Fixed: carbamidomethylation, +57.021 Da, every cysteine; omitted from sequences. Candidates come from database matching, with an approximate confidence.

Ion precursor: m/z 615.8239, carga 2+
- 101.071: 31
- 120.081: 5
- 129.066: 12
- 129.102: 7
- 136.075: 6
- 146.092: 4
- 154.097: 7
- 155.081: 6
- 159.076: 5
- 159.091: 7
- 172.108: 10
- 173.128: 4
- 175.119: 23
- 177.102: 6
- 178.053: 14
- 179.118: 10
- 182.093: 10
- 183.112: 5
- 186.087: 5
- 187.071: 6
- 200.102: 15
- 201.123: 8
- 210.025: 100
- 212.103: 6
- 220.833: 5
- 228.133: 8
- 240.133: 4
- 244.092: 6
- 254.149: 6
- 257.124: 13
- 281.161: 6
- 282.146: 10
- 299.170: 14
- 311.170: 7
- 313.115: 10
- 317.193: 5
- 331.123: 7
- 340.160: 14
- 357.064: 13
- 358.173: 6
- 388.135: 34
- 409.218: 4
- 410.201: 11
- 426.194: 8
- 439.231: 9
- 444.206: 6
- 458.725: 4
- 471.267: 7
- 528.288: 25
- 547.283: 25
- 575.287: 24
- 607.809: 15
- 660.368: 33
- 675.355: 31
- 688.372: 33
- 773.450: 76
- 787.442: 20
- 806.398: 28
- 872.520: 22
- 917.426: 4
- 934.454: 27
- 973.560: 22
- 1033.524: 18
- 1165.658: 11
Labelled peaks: 175.119 y1; 575.287 y6; 688.372 y7; 787.442 y8; 187.071 b2; 244.092 b3; 331.123 b4; 444.206 b5; 313.115 b4-H2O; 426.194 b5-H2O; 159.076 a2
Call: DAGSLVIGSANAR
Confidence in the match: very strong, 99%
Other contenders: none found
Error: -2.6 ppm | Bonds covered: 7 of 12

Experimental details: Peptides were generated by digestion with trypsin. The instrument used was Orbitrap Fusion. Note that fragments of known charge are reported as if singly charged.